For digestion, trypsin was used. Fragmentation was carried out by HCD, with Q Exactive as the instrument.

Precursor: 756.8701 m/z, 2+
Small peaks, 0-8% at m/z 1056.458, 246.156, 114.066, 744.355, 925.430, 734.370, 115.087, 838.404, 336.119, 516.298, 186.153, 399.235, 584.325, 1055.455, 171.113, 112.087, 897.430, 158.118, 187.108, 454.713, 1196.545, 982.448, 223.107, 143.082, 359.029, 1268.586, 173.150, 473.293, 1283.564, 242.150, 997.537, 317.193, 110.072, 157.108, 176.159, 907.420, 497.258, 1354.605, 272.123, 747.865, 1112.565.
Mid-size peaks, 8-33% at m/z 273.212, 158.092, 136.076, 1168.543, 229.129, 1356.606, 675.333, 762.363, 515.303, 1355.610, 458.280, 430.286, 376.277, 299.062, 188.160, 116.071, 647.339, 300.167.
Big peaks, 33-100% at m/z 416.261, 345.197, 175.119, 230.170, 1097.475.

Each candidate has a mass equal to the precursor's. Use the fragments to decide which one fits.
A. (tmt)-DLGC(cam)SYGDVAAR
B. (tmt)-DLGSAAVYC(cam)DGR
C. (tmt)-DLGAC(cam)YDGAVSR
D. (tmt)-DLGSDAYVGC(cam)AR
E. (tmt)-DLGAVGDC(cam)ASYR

A, which is (tmt)-DLGC(cam)SYGDVAAR.

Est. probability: 99%
Identified fragments:
m/z 416.261: y_4
m/z 345.197: b_1
m/z 175.119: y_1
m/z 230.170: tag ion
m/z 1097.475: b_8
m/z 158.092: y_1-NH3
m/z 136.076: Imm-Y
m/z 1168.543: y_11
m/z 229.129: y_2-NH3
m/z 675.333: b_4
m/z 762.363: b_5
m/z 515.303: b_3
m/z 458.280: b_2
m/z 430.286: a_2
m/z 647.339: a_4
m/z 300.167: y_3-NH3
m/z 246.156: y_2
m/z 744.355: b_5-H2O
m/z 925.430: b_6
m/z 734.370: a_5
m/z 115.087: internal-AA-CO
m/z 838.404: y_8
m/z 336.119: internal-YGD
m/z 399.235: y_4-NH3
m/z 1055.455: y_10
m/z 171.113: internal-LG
m/z 112.087: Imm-R-NH3
m/z 897.430: a_6
m/z 1196.545: b_9
m/z 982.448: b_7
m/z 143.082: internal-AA
m/z 242.150: internal-VAA
m/z 317.193: y_3
m/z 157.108: y_1-H2O
m/z 907.420: b_6-H2O
m/z 272.123: internal-GDV
m/z 747.865: parent-H2O(2+)